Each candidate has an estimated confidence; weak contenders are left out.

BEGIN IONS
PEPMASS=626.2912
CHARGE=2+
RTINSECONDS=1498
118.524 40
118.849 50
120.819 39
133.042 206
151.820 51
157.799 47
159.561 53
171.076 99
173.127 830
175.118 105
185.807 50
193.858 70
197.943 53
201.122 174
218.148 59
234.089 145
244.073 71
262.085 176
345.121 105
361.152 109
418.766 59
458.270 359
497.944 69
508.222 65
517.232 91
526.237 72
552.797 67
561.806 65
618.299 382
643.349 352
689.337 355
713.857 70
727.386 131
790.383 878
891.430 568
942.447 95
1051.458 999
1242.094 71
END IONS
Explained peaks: {"y1 +R": 175.12, "y4 +PVS": 458.27, "y5 +C[Carbamidomethyl]": 618.30, "y6 +A": 689.34, "y7 +T": 790.38, "y8 +T": 891.43, "y9 +C[Carbamidomethyl]": 1051.46, "y9++": 526.24, "b2 +TV": 201.12, "b3 +C[Carbamidomethyl]": 361.15, "y9-H2O++": 517.23, "a2": 173.13, "int(C[Carbamidomethyl]T-CO)": 234.09, "int(C[Carbamidomethyl]T-H2O)": 244.07, "int(C[Carbamidomethyl]T)": 262.09, "imm. C(cam)": 133.04}
Putative peptide: TVC[Carbamidomethyl]TTAC[Carbamidomethyl]PVSR [99%]
Modified residues: carbamidomethylation on C3 and carbamidomethylation on C7; Precursor mass error: -5.5 ppm; Share of listed intensity explained: 76%; Cleavages seen: 7 of 10; Neutral mass: 1250.568 Da; Residues the ladder does not order: T1-V2, P8-S10

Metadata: Enzyme: trypsin. The measurements used Orbitrap Fusion Lumos as the mass spectrometer and HCD for fragmentation.